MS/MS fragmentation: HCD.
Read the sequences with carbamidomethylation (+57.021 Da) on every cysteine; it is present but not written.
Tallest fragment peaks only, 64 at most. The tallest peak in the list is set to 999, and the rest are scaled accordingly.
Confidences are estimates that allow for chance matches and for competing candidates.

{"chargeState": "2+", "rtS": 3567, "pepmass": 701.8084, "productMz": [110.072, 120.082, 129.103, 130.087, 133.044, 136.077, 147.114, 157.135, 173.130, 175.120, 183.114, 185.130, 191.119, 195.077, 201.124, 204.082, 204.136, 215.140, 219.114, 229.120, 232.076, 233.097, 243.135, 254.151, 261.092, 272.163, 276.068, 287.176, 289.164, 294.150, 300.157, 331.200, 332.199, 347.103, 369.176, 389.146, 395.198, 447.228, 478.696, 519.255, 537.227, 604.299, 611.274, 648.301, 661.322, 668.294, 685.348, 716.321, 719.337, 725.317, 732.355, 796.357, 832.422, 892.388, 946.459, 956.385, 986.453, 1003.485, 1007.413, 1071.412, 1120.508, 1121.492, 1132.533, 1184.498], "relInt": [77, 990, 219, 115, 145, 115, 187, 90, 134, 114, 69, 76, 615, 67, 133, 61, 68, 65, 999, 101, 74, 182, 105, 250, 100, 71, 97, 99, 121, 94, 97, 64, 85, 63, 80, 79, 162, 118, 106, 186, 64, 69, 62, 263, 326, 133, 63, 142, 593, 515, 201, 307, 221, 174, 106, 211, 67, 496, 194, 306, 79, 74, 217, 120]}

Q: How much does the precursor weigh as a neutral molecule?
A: 1401.602 Da, the result of (m/z minus 1.00728) times 2.

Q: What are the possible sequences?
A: FALDCAGGSETM[Oxidation]K
Conf.: 99%

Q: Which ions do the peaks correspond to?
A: 120.082: immonium F; 129.103: y1-18; 130.087: y1-17; 133.044: immonium C(cam); 147.114: y1; 157.135: AL-28 internal; 185.130: AL internal; 191.119: a2; 201.124: LD-28 internal; 204.082: CA-28 internal; 219.114: b2; 229.120: LD internal; 232.076: CA internal; 276.068: DC internal; 294.150: y2; 300.157: ALD internal; 331.200: y3-64; 332.199: b3; 347.103: DCA internal; 395.198: y3; 447.228: b4; 478.696: y9^2+; 604.299: y6-64; 611.274: y5; 661.322: y7-64; 668.294: y6; 725.317: y7; 732.355: y8-64; 796.357: y8; 892.388: y9-64; 956.385: y9; 1007.413: y10-64; 1071.412: y10; 1184.498: y11